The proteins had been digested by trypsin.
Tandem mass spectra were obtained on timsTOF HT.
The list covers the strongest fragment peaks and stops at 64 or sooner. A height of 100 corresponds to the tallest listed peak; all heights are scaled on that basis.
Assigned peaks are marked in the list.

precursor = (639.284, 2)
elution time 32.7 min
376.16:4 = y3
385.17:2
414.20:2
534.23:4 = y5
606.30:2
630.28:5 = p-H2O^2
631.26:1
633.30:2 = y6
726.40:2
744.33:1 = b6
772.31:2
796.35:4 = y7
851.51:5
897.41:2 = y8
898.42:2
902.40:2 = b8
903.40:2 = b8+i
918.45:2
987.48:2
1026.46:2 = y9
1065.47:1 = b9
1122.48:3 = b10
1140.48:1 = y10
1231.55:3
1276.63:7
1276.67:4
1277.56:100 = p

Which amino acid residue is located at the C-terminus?
It is histidine (H).

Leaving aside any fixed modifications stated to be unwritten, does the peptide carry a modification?
The answer is no.

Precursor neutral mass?
The neutral mass is 1276.553 Da, from (m/z − 1.00728) × 2.

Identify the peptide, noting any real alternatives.
HNETYVSAYGH (0.99)